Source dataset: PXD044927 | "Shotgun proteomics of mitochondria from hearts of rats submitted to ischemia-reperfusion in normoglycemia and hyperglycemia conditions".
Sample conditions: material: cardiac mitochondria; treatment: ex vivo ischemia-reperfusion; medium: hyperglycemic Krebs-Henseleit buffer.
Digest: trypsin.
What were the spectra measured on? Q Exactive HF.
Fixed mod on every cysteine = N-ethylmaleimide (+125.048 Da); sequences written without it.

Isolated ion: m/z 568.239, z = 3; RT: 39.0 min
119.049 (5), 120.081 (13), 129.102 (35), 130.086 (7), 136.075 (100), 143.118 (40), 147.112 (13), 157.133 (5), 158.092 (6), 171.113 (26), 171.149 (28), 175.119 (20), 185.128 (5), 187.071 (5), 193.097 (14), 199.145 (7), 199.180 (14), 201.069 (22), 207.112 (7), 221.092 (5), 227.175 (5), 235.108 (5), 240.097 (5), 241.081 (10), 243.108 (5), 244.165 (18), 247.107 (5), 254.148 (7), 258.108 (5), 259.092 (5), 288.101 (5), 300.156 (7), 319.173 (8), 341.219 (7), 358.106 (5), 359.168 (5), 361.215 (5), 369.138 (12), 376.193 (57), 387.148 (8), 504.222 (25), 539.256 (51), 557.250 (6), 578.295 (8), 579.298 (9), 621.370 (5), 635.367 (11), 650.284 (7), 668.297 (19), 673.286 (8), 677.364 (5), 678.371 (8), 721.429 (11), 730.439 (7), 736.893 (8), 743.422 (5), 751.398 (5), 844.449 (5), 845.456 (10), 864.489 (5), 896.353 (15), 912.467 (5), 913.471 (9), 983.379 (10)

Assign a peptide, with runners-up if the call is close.
AVEEQYSCEYGSGR
Reliability: 0.99

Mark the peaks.
immonium Y	136.075
y4	376.193
y5	539.256
a2	143.118
b2	171.113
y1	175.119
y6	668.297
y7	896.353
int(YG-CO)	193.097
int(EEQ-H2O)	369.138
y8	983.379
int(EE-H2O)	241.081
y3	319.173
int(EEQ)	387.148
y6-H2O	650.284
b3	300.156
b5	557.250
y1-NH3	158.092
int(YG)	221.092
int(CE)	358.106
y4-NH3	359.168
int(EE)	259.092
int(EQ)	258.108
int(EQ-H2O)	240.097

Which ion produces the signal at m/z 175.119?
The m/z 175.119 peak is y1, meaning the last residue (R), charge 1+.

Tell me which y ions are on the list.
y1, y3, y4, y5, y6, y7 and y8.

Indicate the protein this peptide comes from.
Solute carrier family 25 member 3 (Slc25a3, A6IFV2), residues 45 to 58.